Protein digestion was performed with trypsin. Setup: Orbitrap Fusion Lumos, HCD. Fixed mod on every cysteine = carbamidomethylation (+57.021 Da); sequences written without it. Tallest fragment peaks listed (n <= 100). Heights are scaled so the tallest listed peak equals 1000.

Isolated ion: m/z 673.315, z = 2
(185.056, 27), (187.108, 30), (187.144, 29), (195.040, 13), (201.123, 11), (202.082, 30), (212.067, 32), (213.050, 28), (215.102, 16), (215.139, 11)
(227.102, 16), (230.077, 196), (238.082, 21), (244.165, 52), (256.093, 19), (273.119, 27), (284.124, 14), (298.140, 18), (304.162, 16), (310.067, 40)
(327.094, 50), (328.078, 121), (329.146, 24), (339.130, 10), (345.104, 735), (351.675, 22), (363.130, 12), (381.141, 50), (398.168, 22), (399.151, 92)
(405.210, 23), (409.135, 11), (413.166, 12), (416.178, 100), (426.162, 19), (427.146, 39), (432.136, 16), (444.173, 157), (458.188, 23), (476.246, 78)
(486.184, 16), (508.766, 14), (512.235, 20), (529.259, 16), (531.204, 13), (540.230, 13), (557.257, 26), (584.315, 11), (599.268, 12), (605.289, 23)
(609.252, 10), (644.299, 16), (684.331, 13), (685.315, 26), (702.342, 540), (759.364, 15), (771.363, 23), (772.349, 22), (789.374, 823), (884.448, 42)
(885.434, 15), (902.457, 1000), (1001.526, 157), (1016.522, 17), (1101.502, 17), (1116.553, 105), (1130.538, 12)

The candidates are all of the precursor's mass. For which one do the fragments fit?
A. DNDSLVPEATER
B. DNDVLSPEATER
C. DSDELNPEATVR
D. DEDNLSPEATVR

B. Totals of matched b and y ions: 12 for A, 14 for B, 0 for C and 0 for D.

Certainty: 0.99
Peaks accounted for:
* 187.108 = internal-DV-CO
* 201.123 = internal-LS
* 202.082 = a2
* 212.067 = b2-H2O
* 213.050 = b2-NH3
* 215.102 = internal-DV
* 227.102 = internal-PE
* 230.077 = b2
* 298.140 = internal-PEA
* 304.162 = y2
* 327.094 = b3-H2O
* 328.078 = b3-NH3
* 329.146 = internal-NDV
* 345.104 = b3
* 351.675 = y6^2+
* 405.210 = y3
* 416.178 = a4
* 426.162 = b4-H2O
* 427.146 = b4-NH3
* 444.173 = b4
* 476.246 = y4
* 529.259 = a5
* 540.230 = b5-NH3
* 557.257 = b5
* 605.289 = y5
* 684.331 = y6-H2O
* 685.315 = y6-NH3
* 702.342 = y6
* 771.363 = y7-H2O
* 772.349 = y7-NH3
* 789.374 = y7
* 884.448 = y8-H2O
* 885.434 = y8-NH3
* 902.457 = y8
* 1001.526 = y9
* 1116.553 = y10